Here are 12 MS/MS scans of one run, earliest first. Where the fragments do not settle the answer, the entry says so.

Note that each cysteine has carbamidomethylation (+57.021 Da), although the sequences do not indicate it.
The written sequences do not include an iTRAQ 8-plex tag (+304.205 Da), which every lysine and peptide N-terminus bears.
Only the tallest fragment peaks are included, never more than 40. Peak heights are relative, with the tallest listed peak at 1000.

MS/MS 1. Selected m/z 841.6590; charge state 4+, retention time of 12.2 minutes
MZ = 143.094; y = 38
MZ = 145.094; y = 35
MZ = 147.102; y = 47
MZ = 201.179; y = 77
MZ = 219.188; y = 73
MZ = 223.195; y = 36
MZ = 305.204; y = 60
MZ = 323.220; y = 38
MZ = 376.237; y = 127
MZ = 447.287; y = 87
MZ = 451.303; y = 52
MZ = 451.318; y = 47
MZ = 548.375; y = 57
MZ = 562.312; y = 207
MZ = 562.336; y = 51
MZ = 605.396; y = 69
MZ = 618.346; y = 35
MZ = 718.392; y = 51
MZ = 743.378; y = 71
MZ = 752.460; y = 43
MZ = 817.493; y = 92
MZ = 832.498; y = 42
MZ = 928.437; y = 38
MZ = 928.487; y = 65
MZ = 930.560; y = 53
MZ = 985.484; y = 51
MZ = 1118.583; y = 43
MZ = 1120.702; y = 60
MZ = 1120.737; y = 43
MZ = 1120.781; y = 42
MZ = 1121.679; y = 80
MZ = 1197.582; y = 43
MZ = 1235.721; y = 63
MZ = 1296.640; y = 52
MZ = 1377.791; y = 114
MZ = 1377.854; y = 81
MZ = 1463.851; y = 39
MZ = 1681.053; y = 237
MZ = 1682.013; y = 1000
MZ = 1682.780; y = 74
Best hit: M(ox)YQGGAGPDVGGAGAGDDDYAPSGGSGAGPK (tentative)
Peak labels:
ion	m/z
y1	451.318
y2	548.375
y3	605.396
b3	743.378
b6	928.437
b7	985.484
b9	1197.582
b10	1296.640

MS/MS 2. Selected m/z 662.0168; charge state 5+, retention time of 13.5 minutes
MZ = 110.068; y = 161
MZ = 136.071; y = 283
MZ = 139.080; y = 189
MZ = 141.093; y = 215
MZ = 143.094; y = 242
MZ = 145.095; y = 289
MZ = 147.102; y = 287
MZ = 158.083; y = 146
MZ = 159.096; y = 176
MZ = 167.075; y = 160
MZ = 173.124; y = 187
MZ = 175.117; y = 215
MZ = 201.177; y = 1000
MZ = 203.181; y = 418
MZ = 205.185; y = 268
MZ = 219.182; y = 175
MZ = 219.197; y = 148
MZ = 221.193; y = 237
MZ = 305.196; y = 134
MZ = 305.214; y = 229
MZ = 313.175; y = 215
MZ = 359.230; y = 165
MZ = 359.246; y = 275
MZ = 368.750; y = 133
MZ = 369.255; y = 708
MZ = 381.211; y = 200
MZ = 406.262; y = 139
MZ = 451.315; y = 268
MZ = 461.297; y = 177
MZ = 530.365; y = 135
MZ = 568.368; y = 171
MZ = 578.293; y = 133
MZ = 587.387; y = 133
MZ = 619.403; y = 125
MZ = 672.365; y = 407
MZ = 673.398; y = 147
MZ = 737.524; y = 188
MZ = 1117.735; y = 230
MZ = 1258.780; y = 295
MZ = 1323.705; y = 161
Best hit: KPSITVVQGPKPGKPTDLAR (fairly confident)
Mods: only the fixed ones; Explained intensity: 25%; Bonds covered: 6 of 19
Peak labels:
ion	m/z
y1	175.117
y3	359.246
b1²⁺	369.255
b3²⁺	461.297
b5²⁺	568.368
y6	672.365
b1	737.524
b5-H2O	1117.735

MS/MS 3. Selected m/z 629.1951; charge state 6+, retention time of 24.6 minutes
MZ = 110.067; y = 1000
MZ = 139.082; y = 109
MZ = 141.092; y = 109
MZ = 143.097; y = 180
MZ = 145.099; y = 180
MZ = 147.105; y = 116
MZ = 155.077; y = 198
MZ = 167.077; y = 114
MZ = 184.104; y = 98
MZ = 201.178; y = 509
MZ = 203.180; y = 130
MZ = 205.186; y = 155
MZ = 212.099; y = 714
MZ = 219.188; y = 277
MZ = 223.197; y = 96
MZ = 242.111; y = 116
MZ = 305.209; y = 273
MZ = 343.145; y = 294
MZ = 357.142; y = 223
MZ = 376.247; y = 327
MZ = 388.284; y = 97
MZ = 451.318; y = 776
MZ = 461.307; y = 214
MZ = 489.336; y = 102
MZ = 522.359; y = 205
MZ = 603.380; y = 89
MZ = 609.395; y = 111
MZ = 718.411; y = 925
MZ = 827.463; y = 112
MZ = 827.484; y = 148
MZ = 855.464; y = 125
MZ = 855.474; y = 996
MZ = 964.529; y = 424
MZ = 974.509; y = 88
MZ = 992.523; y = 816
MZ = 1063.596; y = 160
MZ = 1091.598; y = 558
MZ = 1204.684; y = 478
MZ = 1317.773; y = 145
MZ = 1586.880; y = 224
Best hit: ALNDHHVLLEGTLLKPNMVTPGSDSAK (fairly confident)
Mods: only the fixed ones; Explained intensity: 51%; Bonds covered: 12 of 26
Peak labels:
ion	m/z
PNM internal	343.145
PGSD internal	357.142
b1	376.247
y1	451.318
b2	489.336
y2	522.359
b3	603.380
y3	609.395
b4	718.411
b5	855.464
a6	964.529
b6-H2O	974.509
b6	992.523
a7	1063.596
b7	1091.598
b8	1204.684
b9	1317.773
b12-H2O	1586.880

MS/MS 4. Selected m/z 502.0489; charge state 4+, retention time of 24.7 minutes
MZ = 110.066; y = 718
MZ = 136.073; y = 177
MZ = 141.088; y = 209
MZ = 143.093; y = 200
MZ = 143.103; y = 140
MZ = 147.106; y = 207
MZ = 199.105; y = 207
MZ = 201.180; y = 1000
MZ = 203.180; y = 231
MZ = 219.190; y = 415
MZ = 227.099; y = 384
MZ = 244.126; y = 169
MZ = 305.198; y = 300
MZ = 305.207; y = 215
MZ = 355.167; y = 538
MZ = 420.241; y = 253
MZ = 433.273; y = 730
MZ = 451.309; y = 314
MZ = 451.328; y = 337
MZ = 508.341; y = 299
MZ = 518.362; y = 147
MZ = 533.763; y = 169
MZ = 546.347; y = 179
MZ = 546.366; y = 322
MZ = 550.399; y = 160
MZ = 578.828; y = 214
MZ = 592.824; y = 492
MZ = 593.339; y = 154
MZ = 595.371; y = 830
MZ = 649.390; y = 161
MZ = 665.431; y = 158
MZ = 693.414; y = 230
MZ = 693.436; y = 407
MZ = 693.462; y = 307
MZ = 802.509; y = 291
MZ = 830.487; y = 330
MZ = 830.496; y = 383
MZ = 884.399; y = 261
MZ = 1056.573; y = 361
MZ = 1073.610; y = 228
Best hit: QLFHPEQLISGK (confident)
Mods: only the fixed ones; Explained intensity: 32%; Bonds covered: 9 of 11
Peak labels:
ion	m/z
b1	433.273
y1	451.309
y2	508.341
a2	518.362
b2	546.347
b7²⁺	592.824
y3	595.371
a3	665.431
b3	693.414
b4	830.487
b6	1056.573

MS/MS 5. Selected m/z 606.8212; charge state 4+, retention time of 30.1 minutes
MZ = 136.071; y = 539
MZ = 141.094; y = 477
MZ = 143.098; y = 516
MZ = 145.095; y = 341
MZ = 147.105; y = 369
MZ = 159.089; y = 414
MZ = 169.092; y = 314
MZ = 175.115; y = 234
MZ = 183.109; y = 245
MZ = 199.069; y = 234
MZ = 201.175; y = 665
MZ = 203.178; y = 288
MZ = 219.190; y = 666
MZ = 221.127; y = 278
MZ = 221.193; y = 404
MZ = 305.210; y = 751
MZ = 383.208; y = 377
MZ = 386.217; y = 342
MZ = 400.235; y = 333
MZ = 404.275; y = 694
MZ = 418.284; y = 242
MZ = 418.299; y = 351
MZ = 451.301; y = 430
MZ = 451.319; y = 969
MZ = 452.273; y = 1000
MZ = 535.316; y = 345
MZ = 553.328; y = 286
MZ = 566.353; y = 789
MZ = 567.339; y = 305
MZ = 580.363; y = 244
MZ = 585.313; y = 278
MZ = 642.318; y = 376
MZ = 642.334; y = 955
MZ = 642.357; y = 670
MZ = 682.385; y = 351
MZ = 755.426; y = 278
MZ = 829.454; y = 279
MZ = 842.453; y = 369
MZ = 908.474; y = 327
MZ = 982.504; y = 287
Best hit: FTEQGDALTFESEVDK (fairly confident)
Mods: only the fixed ones; Explained intensity: 21%; Bonds covered: 5 of 15
Peak labels:
ion	m/z
y1	451.319
b1	452.273
b2-H2O	535.316
b2	553.328
y2	566.353
b3	682.385

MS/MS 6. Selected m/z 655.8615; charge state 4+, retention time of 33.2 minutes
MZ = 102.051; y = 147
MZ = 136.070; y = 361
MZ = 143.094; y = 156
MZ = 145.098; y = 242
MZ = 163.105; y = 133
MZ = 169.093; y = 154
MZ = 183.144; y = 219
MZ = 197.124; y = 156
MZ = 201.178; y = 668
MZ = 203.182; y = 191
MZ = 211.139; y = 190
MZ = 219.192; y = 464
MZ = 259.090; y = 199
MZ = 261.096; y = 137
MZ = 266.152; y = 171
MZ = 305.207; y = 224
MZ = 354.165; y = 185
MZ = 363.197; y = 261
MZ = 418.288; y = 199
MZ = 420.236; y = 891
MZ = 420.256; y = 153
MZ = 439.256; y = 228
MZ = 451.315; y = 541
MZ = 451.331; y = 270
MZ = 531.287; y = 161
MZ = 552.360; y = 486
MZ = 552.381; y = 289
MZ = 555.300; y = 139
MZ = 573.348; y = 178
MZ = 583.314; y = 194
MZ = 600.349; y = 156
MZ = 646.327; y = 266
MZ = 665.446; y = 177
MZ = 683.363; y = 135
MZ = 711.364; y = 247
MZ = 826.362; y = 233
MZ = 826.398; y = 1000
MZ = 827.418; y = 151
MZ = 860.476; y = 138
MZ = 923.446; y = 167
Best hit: DYQDPPPAPLIDAEELTK (confident)
Mods: only the fixed ones; Explained intensity: 39%; Bonds covered: 9 of 17
Peak labels:
ion	m/z
b1	420.236
PLID internal	439.256
y1	451.315
y2	552.360
y7²⁺	555.300
b2	583.314
y3	665.446
a3	683.363
b3	711.364
b4	826.398
b5	923.446

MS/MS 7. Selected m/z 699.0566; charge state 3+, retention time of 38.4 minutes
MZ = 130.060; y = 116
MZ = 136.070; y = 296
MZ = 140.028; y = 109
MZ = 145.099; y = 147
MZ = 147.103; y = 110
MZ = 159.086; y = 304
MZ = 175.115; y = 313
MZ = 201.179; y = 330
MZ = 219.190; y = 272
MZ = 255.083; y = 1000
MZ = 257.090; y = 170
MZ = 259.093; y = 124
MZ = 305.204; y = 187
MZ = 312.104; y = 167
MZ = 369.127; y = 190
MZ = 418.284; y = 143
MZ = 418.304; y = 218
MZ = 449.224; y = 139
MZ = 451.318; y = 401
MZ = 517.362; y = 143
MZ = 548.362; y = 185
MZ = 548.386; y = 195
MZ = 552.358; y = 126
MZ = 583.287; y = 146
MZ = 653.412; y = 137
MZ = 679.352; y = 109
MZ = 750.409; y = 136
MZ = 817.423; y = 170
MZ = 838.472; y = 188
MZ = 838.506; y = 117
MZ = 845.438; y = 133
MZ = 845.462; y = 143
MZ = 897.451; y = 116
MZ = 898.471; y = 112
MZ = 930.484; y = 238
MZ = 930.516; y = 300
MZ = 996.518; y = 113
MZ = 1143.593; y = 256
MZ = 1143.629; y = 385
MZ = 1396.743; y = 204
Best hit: TNMVM(ox)VFGEITTK (confident)
Mods: oxidation on M5; Explained intensity: 17%; Bonds covered: 8 of 12
Peak labels:
ion	m/z
y1	451.318
y2	552.358
y3	653.412
b4	750.409
y12²⁺	845.438
b5	897.451
b6	996.518
b7	1143.593

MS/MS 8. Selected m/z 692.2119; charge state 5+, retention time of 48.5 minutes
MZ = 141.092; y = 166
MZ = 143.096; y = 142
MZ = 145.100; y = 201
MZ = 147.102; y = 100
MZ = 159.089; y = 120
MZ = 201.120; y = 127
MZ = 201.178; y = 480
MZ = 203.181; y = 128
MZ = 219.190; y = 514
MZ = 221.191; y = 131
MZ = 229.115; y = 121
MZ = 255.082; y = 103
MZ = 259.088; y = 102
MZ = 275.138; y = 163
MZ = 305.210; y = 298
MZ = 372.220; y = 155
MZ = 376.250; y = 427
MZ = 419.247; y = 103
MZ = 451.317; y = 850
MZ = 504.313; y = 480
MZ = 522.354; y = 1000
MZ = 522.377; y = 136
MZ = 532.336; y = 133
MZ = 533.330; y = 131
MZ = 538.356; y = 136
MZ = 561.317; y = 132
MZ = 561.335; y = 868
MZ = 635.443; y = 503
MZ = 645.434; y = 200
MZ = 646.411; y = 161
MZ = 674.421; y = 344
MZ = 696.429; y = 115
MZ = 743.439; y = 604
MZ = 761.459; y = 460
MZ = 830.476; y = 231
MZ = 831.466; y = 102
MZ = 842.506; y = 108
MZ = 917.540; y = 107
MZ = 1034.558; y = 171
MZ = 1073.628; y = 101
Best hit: AQGLSVGSSLVEEDKLDLATSLLAK (fairly confident)
Mods: only the fixed ones; Explained intensity: 55%; Bonds covered: 9 of 24
Peak labels:
ion	m/z
b1	376.250
y1	451.317
b2	504.313
y2	522.354
a3	533.330
b3	561.335
y3	635.443
b4	674.421
b5-H2O	743.439
b5	761.459
b6-H2O	842.506
b7	917.540

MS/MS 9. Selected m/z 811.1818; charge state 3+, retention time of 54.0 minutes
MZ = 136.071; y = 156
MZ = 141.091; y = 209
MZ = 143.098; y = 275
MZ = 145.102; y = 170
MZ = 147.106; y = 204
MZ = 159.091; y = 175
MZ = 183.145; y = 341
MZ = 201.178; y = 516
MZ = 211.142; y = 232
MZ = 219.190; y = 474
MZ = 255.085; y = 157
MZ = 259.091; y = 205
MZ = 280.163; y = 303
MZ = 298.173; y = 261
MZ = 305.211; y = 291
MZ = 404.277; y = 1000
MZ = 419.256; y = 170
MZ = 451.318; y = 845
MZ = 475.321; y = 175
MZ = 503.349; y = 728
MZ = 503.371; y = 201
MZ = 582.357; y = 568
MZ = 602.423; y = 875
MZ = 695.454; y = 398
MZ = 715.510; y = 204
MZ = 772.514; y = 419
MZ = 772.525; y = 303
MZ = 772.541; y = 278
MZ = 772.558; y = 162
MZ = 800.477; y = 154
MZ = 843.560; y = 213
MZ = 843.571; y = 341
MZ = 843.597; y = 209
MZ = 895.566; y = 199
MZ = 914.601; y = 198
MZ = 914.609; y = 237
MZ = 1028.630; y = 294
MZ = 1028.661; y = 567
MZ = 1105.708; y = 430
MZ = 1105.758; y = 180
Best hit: VVVLGAAGGIGQPLSLLMK (confident)
Mods: only the fixed ones; Explained intensity: 49%; Bonds covered: 13 of 18
Peak labels:
ion	m/z
intact tag	305.211
b1	404.277
y1	451.318
b2	503.349
y2	582.357
b3	602.423
y3	695.454
b4	715.510
b5	772.525
b6	843.560
y5	895.566
b7	914.601
b9	1028.630
y7	1105.708

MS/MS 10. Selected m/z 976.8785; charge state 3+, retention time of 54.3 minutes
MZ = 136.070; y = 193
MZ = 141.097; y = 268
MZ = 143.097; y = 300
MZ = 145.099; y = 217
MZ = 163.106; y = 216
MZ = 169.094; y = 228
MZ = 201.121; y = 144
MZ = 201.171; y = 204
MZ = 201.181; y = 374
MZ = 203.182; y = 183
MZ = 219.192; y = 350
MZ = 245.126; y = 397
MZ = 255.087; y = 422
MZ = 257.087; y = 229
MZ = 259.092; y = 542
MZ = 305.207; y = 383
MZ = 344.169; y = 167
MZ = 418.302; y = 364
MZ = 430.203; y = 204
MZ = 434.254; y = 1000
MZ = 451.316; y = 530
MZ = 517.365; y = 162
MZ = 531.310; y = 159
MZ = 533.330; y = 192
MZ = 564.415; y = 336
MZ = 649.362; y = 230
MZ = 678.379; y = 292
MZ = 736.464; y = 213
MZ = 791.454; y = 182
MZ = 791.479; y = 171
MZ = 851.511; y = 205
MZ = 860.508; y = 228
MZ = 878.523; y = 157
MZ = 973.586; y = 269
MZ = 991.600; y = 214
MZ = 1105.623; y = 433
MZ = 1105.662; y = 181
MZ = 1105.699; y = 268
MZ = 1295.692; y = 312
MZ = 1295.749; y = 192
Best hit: EPFISLNPFGQVPAFEDGDLK (tentative); alternatively EPFLSLNPFGQVPAFEDGDLK (tentative)
Leucine and isoleucine cannot be told apart here.
Peak labels (first sequence):
ion	m/z
b1	434.254
y1	451.316
b2	531.310
b3	678.379
y4	736.464
b4	791.454
b7	1105.623
y9	1295.692

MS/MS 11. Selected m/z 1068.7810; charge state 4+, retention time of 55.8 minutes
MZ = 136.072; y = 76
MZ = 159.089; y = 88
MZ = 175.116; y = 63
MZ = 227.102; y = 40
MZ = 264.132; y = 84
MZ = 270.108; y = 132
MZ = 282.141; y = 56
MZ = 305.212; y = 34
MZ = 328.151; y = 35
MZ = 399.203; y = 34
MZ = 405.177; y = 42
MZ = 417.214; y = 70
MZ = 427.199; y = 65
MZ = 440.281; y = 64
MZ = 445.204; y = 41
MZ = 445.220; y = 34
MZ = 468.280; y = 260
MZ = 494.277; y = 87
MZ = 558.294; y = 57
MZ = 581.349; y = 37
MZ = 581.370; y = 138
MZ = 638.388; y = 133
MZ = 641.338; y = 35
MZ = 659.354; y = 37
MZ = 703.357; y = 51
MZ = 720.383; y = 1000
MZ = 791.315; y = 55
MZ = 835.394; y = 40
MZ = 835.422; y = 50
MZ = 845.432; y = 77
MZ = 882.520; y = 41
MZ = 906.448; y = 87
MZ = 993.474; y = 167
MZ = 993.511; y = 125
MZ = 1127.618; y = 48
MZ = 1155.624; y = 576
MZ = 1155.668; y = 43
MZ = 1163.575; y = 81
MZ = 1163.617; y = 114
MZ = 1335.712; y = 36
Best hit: YLGPFSGEPPSYLTGEFPGDYGWDTAGLSADPETFAR (fairly confident)
Mods: only the fixed ones; Explained intensity: 71%; Bonds covered: 12 of 36
Peak labels:
ion	m/z
immonium W	159.089
y1	175.116
PET internal	328.151
a1	440.281
y8-NH3²⁺	445.204
b1	468.280
y4	494.277
PPSYL internal	558.294
b2	581.370
b3	638.388
y6-NH3	703.357
y6	720.383
y7	835.394
b5	882.520
y8	906.448
y9	993.474
a8	1127.618
b8	1155.624
y11	1163.575

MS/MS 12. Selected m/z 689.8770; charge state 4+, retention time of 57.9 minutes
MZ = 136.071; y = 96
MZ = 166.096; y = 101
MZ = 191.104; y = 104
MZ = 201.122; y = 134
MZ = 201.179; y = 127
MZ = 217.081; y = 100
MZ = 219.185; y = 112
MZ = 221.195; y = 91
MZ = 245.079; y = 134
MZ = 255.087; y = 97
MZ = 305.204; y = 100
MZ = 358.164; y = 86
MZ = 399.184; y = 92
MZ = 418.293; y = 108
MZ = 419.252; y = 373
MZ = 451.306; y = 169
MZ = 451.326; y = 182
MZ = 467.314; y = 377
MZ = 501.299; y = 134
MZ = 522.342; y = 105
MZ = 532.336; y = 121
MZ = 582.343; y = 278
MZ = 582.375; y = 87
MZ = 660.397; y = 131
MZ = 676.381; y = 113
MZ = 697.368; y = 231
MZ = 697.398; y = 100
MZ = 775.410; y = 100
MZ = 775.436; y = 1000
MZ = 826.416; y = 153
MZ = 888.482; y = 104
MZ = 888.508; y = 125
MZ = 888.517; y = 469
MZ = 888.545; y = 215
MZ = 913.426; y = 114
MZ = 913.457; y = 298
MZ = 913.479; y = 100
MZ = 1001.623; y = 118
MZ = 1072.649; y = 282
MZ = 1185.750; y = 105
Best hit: NLQDIIAILGM(ox)DELSEDDK (fairly confident)
Mods: oxidation on M11; Explained intensity: 31%; Bonds covered: 7 of 18
Peak labels:
ion	m/z
b1	419.252
y1	451.326
b2	532.336
b3	660.397
b4	775.436
b5	888.508
b7	1072.649

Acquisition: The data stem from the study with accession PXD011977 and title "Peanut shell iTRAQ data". Species: Arachis hypogaea. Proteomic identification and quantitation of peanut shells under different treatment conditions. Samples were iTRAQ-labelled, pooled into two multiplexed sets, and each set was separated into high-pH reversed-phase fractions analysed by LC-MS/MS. The sample: run type: fraction series; material: shell; extract: high-pH reversed-phase peptide fraction; itraq channels: mixed treatment conditions. Proteolysis: trypsin. Acquired on TripleTOF 5600.